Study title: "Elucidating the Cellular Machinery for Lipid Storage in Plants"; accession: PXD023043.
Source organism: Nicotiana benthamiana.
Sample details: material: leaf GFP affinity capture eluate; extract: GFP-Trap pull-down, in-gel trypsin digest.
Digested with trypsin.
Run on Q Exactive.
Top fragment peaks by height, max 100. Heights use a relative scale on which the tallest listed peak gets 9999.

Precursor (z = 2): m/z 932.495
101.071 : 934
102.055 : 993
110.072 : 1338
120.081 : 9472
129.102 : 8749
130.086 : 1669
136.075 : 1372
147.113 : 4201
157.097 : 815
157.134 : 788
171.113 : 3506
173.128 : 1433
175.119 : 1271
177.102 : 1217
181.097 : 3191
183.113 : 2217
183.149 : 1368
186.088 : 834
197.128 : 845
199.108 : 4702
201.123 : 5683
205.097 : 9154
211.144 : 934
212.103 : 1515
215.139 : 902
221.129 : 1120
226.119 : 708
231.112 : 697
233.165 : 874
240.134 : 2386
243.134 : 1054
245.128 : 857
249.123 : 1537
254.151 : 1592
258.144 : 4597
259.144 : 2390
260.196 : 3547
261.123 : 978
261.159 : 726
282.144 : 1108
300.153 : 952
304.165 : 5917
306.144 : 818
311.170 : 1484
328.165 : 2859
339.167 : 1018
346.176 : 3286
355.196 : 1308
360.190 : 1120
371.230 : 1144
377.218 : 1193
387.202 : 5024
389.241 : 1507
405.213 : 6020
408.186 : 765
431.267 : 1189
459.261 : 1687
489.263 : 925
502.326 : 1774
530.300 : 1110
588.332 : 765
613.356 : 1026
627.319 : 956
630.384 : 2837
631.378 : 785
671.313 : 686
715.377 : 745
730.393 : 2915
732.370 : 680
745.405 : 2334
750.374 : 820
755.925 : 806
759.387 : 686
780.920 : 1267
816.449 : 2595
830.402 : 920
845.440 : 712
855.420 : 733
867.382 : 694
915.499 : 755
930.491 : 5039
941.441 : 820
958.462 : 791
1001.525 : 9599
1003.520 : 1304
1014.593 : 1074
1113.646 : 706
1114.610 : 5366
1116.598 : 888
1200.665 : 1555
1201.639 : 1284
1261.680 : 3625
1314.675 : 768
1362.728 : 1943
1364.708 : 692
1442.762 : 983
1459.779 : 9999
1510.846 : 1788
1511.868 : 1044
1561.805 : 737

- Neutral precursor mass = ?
  Multiplying (m/z − 1.00728) by 2 gives a neutral mass of 1862.975 Da.

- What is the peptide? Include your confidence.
  FGVTPTFLANADQLEIK 99%

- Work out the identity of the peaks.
    101.071 imm. Q
  102.055 imm. E
  120.081 imm. F
  129.102 y1-H2O
  130.086 y1-NH3
  147.113 y1
  157.097 GV internal
  171.113 TP-CO internal
  173.128 VT-CO internal
  177.102 a2
  181.097 TP-H2O internal
  183.113 VT-H2O internal
  186.088 AN internal
  199.108 TP internal
  201.123 VT internal
  205.097 b2
  215.139 LE-CO internal
  221.129 TF-CO internal
  231.112 TF-H2O internal
  233.165 FL-CO internal
  240.134 GVT-H2O internal
  243.134 LE internal
  249.123 TF internal
  258.144 GVT internal
  260.196 y2
  261.159 FL internal
  282.144 TPT-H2O internal
  300.153 TPT internal
  304.165 b3
  328.165 PTF-H2O internal
  346.176 PTF internal
  355.196 GVTP internal
  371.230 y3-H2O
  377.218 a4
  387.202 b4-H2O
  389.241 y3
  405.213 b4
  459.261 PTFL internal
  502.326 y4
  530.300 PTFLA internal
  613.356 y5-NH3
  630.384 y5
  730.393 y13²⁺
  732.370 b7-H2O
  745.405 y6
  780.920 y14²⁺
  816.449 y7
  930.491 y8
  1001.525 y9
  1114.610 y10
  1261.680 y11
  1362.728 y12
  1442.762 y13-NH3
  1459.779 y13

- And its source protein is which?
  glutamate synthase (ferredoxin) (LOC104241431, A0A1U7Y601, Nicotiana sylvestris), residues 1048 to 1064; it is shared, with other genes numbering 4.

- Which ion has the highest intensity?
  The peak at m/z 1459.779 is the ion y13, which here means the last 13 residues (PTFLANADQLEIK), charge 1+.